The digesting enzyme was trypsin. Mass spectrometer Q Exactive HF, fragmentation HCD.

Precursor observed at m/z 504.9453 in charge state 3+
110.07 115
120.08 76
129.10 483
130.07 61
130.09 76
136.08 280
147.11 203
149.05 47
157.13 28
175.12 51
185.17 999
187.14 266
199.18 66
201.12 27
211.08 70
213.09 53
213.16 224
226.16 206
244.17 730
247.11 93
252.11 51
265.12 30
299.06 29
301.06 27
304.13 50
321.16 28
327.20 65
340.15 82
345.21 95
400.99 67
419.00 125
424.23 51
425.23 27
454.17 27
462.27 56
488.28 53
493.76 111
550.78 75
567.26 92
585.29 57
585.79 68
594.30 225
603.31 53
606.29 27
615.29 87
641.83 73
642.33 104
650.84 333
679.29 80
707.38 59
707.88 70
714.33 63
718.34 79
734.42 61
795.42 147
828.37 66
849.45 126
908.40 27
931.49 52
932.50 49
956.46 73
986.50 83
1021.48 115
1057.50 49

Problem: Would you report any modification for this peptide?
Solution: None to report.

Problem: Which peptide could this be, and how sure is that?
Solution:
1) VIISNHDFNKTPK 99%

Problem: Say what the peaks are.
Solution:
immonium H: 110.07
immonium F: 120.08
y(1)-H2O: 129.10
y(1)-NH3: 130.09
y(1): 147.11
a(2): 185.17
int IS: 201.12
b(2): 213.16
y(2)-H2O: 226.16
y(2): 244.17
int NH: 252.11
y(3)-H2O: 327.20
y(3): 345.21
y(7)^2+: 425.23
int SNHD: 454.17
y(8)^2+: 493.76
y(9)^2+: 550.78
y(10)-H2O^2+: 585.29
y(10)-NH3^2+: 585.79
y(10)^2+: 594.30
y(11)-H2O^2+: 641.83
y(11)-NH3^2+: 642.33
y(11)^2+: 650.84
y(12)^2+: 707.38
y(12)^2+ isotope: 707.88
y(6): 734.42
y(7): 849.45
y(8): 986.50

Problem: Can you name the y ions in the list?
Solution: y1, y2, y3, y6, y7, y8, y9, y10, y11 and y12.

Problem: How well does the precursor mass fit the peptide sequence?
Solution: The theoretical value, m/z 504.9438, yields a relative error of +2.9 ppm.